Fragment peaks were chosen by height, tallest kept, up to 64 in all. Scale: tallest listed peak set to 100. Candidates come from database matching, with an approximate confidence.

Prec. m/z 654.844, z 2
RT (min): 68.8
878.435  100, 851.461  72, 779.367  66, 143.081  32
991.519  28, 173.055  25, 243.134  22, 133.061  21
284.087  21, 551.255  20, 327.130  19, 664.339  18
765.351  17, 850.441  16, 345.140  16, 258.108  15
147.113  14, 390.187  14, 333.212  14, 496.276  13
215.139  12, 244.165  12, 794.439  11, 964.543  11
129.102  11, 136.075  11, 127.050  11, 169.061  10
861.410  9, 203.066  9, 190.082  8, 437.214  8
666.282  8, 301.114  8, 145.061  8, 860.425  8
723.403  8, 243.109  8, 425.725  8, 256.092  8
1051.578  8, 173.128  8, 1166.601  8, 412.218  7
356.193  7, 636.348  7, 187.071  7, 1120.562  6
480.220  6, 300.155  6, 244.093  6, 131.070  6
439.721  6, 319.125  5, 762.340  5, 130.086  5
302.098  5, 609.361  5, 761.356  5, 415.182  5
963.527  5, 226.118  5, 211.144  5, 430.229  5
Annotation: 147.113 (y1+), 333.212 (y3+), 496.276 (y4+), 609.361 (y5+), 723.403 (y6+), 794.439 (y7+), 851.461 (y8+), 964.543 (y9+), 1051.578 (y10+), 1166.601 (y11+), 143.081 (b2+), 258.108 (b3+), 345.140 (b4+), 129.102 (y1-H2O+), 130.086 (y1-NH3+), 327.130 (b4-H2O+), 243.109 (int(GAN)), 356.193 (int(IGAN)), 136.075 (imm. Y)
Possible sequences: {"AADSIGANLYSVK": "almost certain"}
Modifications: none
Molecular formula: C57H93N15O20
Theoretical neutral mass: 1307.6721 Da
Bond coverage: 10 of 12
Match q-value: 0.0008
Organism: Marchantia polymorpha
Neutral mass: 1307.673 Da
Stretches of unproven order: S11-V12

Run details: The biological source of the sample is Marchantia polymorpha. Digest: trypsin. Which instrument and fragmentation? Orbitrap Exploris 480 and HCD.